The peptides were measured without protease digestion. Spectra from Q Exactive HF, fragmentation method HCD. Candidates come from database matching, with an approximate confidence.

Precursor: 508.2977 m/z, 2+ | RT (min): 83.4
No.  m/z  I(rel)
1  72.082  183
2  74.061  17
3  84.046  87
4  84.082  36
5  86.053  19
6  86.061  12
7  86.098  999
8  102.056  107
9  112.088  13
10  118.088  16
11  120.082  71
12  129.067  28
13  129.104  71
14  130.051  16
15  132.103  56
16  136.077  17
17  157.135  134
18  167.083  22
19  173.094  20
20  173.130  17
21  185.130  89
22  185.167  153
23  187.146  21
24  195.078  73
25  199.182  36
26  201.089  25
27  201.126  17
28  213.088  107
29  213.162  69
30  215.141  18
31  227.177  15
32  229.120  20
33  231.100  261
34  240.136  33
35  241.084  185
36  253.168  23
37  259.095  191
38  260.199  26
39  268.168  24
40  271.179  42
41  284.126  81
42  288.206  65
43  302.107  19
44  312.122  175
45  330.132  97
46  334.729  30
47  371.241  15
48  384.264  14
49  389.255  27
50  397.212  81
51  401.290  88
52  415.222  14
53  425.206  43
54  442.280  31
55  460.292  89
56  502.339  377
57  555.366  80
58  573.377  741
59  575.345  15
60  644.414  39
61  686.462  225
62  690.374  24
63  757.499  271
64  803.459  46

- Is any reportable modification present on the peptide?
  No modifications to list.

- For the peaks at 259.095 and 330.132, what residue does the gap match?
  The gap comes to 71.037. The residue that fits is alanine (A), residue mass 71.037.

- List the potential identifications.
  EEALATIRL 0.99

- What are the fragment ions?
  74.06  Imm-T
84.05  Imm-E-18
86.10  Imm-L/I
102.06  a1
112.09  Imm-R-17
132.10  y1
157.14  internal AL-28
173.09  internal AT
185.13  internal AL
187.15  internal TI-28
201.09  internal EA
215.14  internal TI
231.10  a2
241.08  b2-18
259.10  b2
271.18  y2-17
288.21  y2
312.12  b3-18
330.13  b3
334.73  y6-18(2+)
371.24  internal TIR
384.26  y3-17
401.29  y3
425.21  b4-18
442.28  internal ATIR
502.34  y4
555.37  y5-18
573.38  y5
686.46  y6
757.50  y7

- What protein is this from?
  Ataxin-10 (ATXN10, Q9UBB4), residues 298 to 306.

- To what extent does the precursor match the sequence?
  The calculated m/z equals 508.2928; accordingly, the error equals +9.7 ppm.